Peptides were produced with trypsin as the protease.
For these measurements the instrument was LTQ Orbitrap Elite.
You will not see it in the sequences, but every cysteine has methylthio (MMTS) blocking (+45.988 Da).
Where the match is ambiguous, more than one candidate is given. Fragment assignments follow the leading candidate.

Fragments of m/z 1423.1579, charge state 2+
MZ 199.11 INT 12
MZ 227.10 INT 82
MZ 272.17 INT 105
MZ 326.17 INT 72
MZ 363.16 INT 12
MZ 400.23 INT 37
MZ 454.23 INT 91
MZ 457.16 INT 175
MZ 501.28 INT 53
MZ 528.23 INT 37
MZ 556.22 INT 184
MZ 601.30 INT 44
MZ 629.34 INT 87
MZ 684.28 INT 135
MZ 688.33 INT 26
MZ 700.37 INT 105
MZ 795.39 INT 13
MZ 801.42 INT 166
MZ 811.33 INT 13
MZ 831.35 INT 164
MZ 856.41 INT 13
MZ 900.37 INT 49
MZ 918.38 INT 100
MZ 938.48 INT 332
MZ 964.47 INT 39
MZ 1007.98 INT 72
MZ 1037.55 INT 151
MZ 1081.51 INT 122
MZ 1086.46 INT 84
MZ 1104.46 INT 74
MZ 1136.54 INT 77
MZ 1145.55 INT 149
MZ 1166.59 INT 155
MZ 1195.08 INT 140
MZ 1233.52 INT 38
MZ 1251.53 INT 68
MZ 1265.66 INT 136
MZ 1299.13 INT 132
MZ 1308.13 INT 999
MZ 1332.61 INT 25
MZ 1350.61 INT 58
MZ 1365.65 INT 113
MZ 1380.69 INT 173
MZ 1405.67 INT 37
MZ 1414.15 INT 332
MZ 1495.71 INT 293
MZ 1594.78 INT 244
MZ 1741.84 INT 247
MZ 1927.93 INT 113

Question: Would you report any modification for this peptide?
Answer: Modifications to report: none.

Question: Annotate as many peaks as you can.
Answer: 272.17 [y2] | 400.23 [y3] | 501.28 [y4] | 629.34 [y5] | 700.37 [y6] | 801.42 [y7] | 938.48 [y8] | 1037.55 [y9] | 1166.59 [y10] | 1265.66 [y11] | 1380.69 [y12] | 1495.71 [y13] | 1594.78 [y14] | 1741.84 [y15] | 1927.93 [y16] | 964.47 [y16^2] | 1007.98 [y17^2] | 1081.51 [y18^2] | 1145.55 [y19^2] | 1195.08 [y20^2] | 1308.13 [y22^2] | 1365.65 [y23^2] | 457.16 [b4] | 556.22 [b5] | 684.28 [b6] | 831.35 [b7] | 918.38 [b8] | 1104.46 [b9] | 1251.53 [b10] | 1136.54 [y19-H2O^2] | 1299.13 [y22-H2O^2] | 900.37 [b8-H2O] | 1086.46 [b9-H2O] | 1233.52 [b10-H2O] | 528.23 [a5] | 1414.15 [precursor-H2O^2] | 199.11 [internal PE-CO] | 227.10 [internal PE] | 326.17 [internal PEV] | 363.16 [internal QFS] | 454.23 [internal PEVQ] | 601.30 [internal PEVQF] | 688.33 [internal PEVQFS]

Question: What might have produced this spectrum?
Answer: DDPEVQFSWFVDDVEVHTAQTQPR (prob. 99%)

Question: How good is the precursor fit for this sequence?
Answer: Calculated m/z 1423.1568 implies an error of +0.8 ppm.